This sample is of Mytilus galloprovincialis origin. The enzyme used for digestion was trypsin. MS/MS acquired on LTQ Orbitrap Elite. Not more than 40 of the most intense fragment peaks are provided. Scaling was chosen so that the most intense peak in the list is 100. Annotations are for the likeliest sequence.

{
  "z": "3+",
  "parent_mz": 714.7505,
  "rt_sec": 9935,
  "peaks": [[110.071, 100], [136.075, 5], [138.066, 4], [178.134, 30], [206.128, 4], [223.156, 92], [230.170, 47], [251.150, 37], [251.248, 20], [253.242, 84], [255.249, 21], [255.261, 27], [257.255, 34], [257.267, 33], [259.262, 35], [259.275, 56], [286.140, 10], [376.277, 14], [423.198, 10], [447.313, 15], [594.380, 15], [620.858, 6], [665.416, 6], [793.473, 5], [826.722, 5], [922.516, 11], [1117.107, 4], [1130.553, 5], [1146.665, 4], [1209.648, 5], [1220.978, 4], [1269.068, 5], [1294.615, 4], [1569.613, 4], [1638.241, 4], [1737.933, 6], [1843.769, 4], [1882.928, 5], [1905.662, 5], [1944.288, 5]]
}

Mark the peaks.
m/z 110.07: H immonium
m/z 223.16: a2
m/z 230.17: intact tag
m/z 251.15: b2
m/z 286.14: LGD internal
m/z 376.28: y1
m/z 423.20: b4
m/z 447.31: y2
m/z 594.38: y3
m/z 665.42: y4
m/z 793.47: y5
m/z 922.52: y6

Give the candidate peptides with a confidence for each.
HLGDLVDK(tmt)LEQAFAK(tmt)
Reliability: firm, 99%

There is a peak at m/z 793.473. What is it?
The peak at m/z 793.473 is y5: the last 5 residues (QAFAK), charge 1+.

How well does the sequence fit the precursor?
From the calculated m/z, 714.7490, an error of +2.2 ppm follows.

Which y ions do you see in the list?
y1, y2, y3, y4, y5 and y6.